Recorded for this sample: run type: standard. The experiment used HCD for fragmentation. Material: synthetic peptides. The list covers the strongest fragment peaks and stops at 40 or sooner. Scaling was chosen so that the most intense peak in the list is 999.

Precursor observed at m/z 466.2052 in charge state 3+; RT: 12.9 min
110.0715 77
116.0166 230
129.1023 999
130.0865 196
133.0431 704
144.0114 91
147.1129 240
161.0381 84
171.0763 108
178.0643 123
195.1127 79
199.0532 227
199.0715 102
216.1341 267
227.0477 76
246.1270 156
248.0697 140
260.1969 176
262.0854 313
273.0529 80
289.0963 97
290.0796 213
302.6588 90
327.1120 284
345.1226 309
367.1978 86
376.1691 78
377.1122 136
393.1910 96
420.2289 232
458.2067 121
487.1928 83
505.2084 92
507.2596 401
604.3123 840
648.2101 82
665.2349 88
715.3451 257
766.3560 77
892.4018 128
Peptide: C[Carbamidomethyl]ESKC[Carbamidomethyl]QPSC[Carbamidomethyl]LK (confidence 99%)
PTMs: carbamidomethylation on C1, carbamidomethylation on C5 and carbamidomethylation on C9; Elemental formula: C54H93N17O20S3; Calculated mass: 1395.5945 Da; Intensity explained: 79%; Observed mass: 1395.594 Da; Order not fixed by the main ion series: C1-E2
Matched peaks: 147.1129 is y1; 260.1969 is y2; 420.2289 is y3; 507.2596 is y4; 604.3123 is y5; 302.6588 is y5^2+; 892.4018 is y7; 290.0796 is b2; 377.1122 is b3; 505.2084 is b4; 665.2349 is b5; 129.1023 is y1-H2O; 130.0865 is y1-NH3; 715.3451 is y6-NH3; 487.1928 is b4-H2O; 648.2101 is b5-NH3; 133.0431 is a1; 262.0854 is a2; 216.1341 is internal-SK; 248.0697 is internal-SC[Carbamidomethyl]; 289.0963 is internal-C[Carbamidomethyl]Q; 327.1120 is internal-PSC[Carbamidomethyl]-H2O; 345.1226 is internal-PSC[Carbamidomethyl]; 458.2067 is internal-PSC[Carbamidomethyl]L